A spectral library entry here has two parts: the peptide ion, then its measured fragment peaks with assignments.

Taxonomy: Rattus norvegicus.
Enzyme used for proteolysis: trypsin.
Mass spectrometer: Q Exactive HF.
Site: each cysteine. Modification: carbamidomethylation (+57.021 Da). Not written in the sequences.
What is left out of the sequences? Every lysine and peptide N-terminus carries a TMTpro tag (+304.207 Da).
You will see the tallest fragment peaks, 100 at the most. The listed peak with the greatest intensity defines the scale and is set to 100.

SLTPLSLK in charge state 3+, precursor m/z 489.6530
> '110.071','2'
> '120.081','8'
> '136.076','1'
> '155.118','1'
> '159.092','2'
> '173.128','13' internal-LS-CO
> '175.086','3'
> '175.119','1'
> '183.149','21' internal-PL-CO
> '201.123','4' internal-LS
> '211.144','8' internal-PL
> '217.137','3'
> '229.118','1'
> '230.170','6'
> '232.177','2'
> '233.180','4'
> '255.145','1'
> '280.165','13' internal-PLS-H2O
> '286.103','1'
> '298.176','8' internal-PLS
> '303.693','2'
> '305.214','9' tag ion
> '314.099','2'
> '322.241','2'
> '323.225','4'
> '348.220','2'
> '348.257','4'
> '360.158','1'
> '364.254','3' a1
> '374.235','2'
> '376.251','4'
> '388.288','3'
> '392.246','23' b1
> '404.281','1'
> '406.262','4'
> '418.298','5'
> '440.282','1'
> '450.317','3'
> '451.320','76' y1
> '461.303','2'
> '477.335','5' a2
> '487.320','4' b2-H2O
> '501.335','1'
> '504.327','1'
> '505.330','36' b2
> '516.292','2'
> '517.296','4'
> '519.346','13'
> '520.305','3'
> '560.372','3'
> '562.352','18'
> '562.390','4'
> '564.404','31' y2
> '578.383','9' a3
> '587.364','2'
> '588.367','70' b3-H2O
> '590.418','2'
> '605.376','4'
> '606.378','100' b3
> '618.414','17'
> '633.425','4' y3-H2O
> '650.433','2'
> '651.436','56' y3
> '657.425','4'
> '661.421','2'
> '685.420','5' b4-H2O
> '702.447','1'
> '703.450','2'
> '722.377','2'
> '746.511','2' y4-H2O
> '749.455','5'
> '751.372','2'
> '764.520','10' y4
> '788.520','2' a5
> '816.514','6' b5
> '843.563','3' y5-H2O
> '861.572','5' y5
> '867.523','1'
> '885.536','9' b6-H2O
> '903.546','3' b6
Assignment confidence: near certain, 99%

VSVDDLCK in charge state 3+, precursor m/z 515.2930
> '110.071','16'
> '115.050','1'
> '116.016','4'
> '120.081','25'
> '136.076','4'
> '156.077','15'
> '159.092','2'
> '159.113','3' internal-SV-CO
> '175.119','3'
> '179.170','1'
> '183.113','2'
> '185.056','2'
> '187.108','3' internal-SV
> '194.648','5'
> '201.123','4'
> '215.103','2' internal-VD
> '217.082','1'
> '217.134','2'
> '220.645','1'
> '226.163','2' y1++
> '230.170','7'
> '231.061','4' internal-DD
> '232.177','3'
> '233.180','5'
> '245.077','3'
> '245.128','1'
> '248.194','1'
> '297.174','2'
> '298.140','3'
> '302.135','2' internal-SVD
> '303.145','3'
> '305.214','21' tag ion
> '306.179','9' y2++
> '322.241','1'
> '323.225','9'
> '326.687','2'
> '348.257','6'
> '352.201','2'
> '376.288','6' a1
> '384.200','1'
> '388.289','9'
> '392.246','2'
> '404.283','24' b1
> '417.788','2'
> '418.298','2'
> '440.283','7'
> '447.325','2'
> '450.317','3'
> '451.320','70' y1
> '452.249','2'
> '461.305','2'
> '473.305','13' b2-H2O
> '487.356','9'
> '491.315','29' b2
> '501.333','2'
> '505.330','9'
> '547.267','2'
> '549.385','1'
> '550.388','11'
> '562.388','3' a3
> '572.373','5' b3-H2O
> '577.298','1'
> '590.383','14' b3
> '594.323','3' y2-NH3
> '610.349','3'
> '611.351','61' y2
> '649.458','2'
> '651.358','1'
> '652.366','4'
> '703.396','2'
> '705.410','20' b4
> '724.436','3' y3
> '726.396','1'
> '748.453','2'
> '767.392','6'
> '772.501','2'
> '802.428','5' b5-H2O
> '819.435','3'
> '820.437','100' b5
> '832.438','2'
> '868.460','1'
> '869.468','3'
> '872.477','3'
> '873.479','7'
> '896.435','6'
> '905.525','2' a6
> '933.521','7' b6
> '933.637','5'
> '997.636','4'
> '1029.599','10'
> '1090.638','3'
> '1118.634','9'
> '1149.763','2'
> '1177.755','4'
> '1187.641','2'
> '1237.705','3'
> '1241.757','2'
> '1265.702','4'
> '1296.833','2'
> '1383.765','1'
Assignment confidence: near certain, 99%